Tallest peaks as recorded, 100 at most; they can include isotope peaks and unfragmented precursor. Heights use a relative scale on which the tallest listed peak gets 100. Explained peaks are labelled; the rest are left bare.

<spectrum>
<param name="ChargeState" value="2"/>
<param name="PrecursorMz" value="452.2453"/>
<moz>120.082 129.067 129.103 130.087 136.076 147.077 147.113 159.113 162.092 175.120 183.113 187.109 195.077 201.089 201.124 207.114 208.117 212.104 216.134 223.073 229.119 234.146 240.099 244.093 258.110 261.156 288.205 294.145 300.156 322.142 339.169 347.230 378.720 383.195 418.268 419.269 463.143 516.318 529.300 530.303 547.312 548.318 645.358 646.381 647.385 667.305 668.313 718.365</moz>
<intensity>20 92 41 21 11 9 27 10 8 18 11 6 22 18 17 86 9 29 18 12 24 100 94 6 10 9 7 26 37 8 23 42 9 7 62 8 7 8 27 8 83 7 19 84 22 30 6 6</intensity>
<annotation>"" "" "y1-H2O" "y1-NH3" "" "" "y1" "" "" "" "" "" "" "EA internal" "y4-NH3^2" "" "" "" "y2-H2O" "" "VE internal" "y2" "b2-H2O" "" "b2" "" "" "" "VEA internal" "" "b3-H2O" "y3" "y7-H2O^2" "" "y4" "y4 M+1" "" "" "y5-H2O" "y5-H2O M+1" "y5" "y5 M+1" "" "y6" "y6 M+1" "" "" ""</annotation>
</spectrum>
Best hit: EQVEALSK 0.99
PTMs: none; Elemental formula: C38H66N10O15; Cleavages seen: 6 of 7; Neutral mass: 902.476 Da; Residues the ladder does not order: E1-Q2

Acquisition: Sample organism: Arabidopsis thaliana. Recorded for this sample: strain: Col-0; genotype: wild type; material: seedlings (cotyledons); treatment: lincomycin; time: 6 days after sowing; extract: soluble protein fraction. Proteolytic enzyme: trypsin. Which instrument? Q Exactive.